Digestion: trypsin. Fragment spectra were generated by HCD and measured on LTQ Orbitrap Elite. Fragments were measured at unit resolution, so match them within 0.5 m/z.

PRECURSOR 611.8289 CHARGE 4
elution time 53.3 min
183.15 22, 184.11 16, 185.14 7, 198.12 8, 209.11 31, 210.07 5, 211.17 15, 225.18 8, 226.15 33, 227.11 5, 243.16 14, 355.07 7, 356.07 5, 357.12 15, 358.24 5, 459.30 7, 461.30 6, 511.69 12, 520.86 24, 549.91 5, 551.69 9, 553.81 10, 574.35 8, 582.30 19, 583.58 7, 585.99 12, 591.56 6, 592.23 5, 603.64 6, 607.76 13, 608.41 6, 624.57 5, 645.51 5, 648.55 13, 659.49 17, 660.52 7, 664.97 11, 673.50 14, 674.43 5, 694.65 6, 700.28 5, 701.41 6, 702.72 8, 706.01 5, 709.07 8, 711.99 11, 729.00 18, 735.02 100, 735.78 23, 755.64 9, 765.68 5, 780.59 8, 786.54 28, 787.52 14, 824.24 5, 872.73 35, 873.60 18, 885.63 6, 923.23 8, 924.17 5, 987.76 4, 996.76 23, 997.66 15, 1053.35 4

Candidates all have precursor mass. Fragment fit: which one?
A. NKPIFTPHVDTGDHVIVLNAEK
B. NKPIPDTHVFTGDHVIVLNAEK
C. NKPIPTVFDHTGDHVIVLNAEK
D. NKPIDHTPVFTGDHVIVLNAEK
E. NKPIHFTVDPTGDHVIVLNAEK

A (NKPIFTPHVDTGDHVIVLNAEK). Matched b and y fragment ions: 29 for A, 22 for B, 22 for C, 21 for D and 21 for E.

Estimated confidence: 99%
Annotation: b2-18 225.18 | b2-17 226.15 | b2 243.16 | y4 461.30 | b14^3 520.86 | b15^3 553.81 | y5 574.35 | b5-18 or y16^3 582.30 | precursor-18^4 607.76 | y12^2 648.55 | y18^3 664.97 | y6 673.50 | y6 isotope 674.43 | b6 701.41 | y19^3 or b13-18^2 702.72 | y13^2 706.01 | b13^2 711.99 | y20^3 735.02 | y14^2 755.64 | y7 786.54 | y7 isotope 787.52 | y15^2 824.24 | y16^2 872.73 | y8 885.63 | y17^2 923.23 | y18^2 996.76 | y19^2 1053.35